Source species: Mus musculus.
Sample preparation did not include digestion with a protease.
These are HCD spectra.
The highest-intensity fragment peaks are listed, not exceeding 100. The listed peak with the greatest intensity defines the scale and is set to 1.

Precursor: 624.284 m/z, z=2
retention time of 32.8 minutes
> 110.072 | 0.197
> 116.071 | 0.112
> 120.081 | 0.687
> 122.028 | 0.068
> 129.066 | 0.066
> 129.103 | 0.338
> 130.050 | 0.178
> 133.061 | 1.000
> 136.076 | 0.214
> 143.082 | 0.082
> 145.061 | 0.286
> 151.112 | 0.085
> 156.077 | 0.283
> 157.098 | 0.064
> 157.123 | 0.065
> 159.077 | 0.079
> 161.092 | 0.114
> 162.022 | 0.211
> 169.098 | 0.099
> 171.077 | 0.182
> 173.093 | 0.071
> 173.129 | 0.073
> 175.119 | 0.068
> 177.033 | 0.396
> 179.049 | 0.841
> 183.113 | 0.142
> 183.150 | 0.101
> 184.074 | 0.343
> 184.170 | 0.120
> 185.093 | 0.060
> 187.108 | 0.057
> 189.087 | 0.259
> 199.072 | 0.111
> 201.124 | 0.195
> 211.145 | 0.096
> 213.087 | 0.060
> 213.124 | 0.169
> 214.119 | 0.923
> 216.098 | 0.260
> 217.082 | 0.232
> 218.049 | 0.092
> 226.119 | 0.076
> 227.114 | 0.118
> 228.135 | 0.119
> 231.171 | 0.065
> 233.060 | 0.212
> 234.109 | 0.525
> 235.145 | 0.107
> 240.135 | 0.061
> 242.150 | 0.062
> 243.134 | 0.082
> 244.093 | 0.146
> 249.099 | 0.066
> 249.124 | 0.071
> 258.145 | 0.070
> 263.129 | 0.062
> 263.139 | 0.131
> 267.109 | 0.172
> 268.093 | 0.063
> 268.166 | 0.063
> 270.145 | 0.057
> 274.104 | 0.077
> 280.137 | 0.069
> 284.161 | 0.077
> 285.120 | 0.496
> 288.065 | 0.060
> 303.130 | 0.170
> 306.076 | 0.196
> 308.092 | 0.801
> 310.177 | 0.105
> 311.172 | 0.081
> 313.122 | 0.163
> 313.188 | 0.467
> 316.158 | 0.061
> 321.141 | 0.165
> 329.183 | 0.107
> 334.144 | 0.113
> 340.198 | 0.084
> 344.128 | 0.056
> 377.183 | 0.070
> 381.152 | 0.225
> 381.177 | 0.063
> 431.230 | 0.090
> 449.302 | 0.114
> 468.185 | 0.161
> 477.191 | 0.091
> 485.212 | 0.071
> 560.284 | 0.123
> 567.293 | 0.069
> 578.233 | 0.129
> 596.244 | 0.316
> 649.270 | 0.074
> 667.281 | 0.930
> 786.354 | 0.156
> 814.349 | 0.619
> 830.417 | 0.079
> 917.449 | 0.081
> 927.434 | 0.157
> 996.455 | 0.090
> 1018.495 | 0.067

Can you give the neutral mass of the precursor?
Take the m/z, subtract 1.00728, multiply what remains by 2, and you get 1246.553 Da.

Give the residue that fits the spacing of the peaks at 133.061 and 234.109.
The gap amounts to 101.048; the matching residue is threonine (T) at residue mass 101.048.

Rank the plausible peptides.
[+42.0106]-SHNSQAFLSTN (99%)

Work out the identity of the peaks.
y1 +N	133.061
y2 +T	234.109
y3 +S	321.141
b1 +[+42.0106]-S	130.050
b2 +H	267.109
b3 +N	381.152
b4 +S	468.185
b5 +Q	596.244
b6 +A	667.281
b6^2	334.144
b7 +F	814.349
b8 +L	927.434
y2-H2O	216.098
y2-NH3	217.082
y3-H2O	303.130
b2-H2O	249.099
b5-H2O	578.233
b6-H2O	649.270
b9-H2O	996.455
a7	786.354
immonium H	110.072
immonium F	120.081

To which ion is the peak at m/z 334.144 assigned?
m/z 334.144 is b6^2: the first 6 residues (SHNSQA), charge 2+.